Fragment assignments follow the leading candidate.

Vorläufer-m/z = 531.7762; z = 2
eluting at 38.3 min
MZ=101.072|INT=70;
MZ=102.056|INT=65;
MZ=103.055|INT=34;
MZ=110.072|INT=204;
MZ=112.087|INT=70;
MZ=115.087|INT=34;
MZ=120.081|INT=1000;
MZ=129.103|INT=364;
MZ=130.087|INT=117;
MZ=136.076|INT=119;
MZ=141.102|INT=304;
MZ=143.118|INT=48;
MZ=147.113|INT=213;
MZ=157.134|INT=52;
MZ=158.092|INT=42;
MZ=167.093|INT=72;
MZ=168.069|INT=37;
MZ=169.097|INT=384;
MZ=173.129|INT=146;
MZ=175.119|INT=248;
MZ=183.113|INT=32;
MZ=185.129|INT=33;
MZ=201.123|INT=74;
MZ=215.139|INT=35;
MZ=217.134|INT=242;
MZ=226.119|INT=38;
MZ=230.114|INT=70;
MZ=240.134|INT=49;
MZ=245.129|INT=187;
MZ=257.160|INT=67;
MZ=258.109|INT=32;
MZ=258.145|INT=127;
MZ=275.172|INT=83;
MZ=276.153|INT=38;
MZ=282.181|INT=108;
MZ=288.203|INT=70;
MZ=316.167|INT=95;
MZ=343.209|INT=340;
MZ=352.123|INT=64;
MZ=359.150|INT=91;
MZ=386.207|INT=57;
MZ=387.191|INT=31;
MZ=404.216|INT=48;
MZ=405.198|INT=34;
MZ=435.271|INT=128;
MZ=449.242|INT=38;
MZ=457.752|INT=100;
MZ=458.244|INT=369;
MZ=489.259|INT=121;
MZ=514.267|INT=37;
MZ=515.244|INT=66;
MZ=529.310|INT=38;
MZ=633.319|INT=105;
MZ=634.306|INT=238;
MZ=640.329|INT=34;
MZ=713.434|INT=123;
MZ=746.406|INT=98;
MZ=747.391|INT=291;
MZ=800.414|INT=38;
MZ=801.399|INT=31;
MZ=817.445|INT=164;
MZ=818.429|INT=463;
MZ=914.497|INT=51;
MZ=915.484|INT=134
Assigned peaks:
147.113 y1
275.172 y2
404.216 y3
634.306 y5
747.391 y6
818.429 y7
915.484 y8
458.244 y8^2+
245.129 b2
316.167 b3
129.103 y1-H2O
130.087 y1-NH3
257.160 y2-H2O
258.145 y2-NH3
386.207 y3-H2O
387.191 y3-NH3
515.244 y4-H2O
800.414 y7-H2O
801.399 y7-NH3
449.242 y8-H2O^2+
217.134 a2
141.102 int(PA-CO)
157.134 int(AL-CO)
169.097 int(PA)
185.129 int(AL)
215.139 int(LT)
230.114 int(EQ-CO)
258.109 int(EQ)
282.181 int(PAL)
101.072 immonium Q
102.056 immonium E
120.081 immonium F
Plausible peptides:
* FPALTQ[+0.9840]EQK: 99%
PTMs: deamidation on Q6 | Molecular formula: C48H75N11O16 | Calculated monoisotopic mass: 1061.5393 Da | Bonds covered: 7 of 8 | Organism: Homo sapiens

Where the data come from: Taxon: Homo sapiens. The sample: material: liver tissue; method: LC-MS/MS, Q Exactive HF. For digestion, trypsin was used. Spectra were acquired by HCD fragmentation.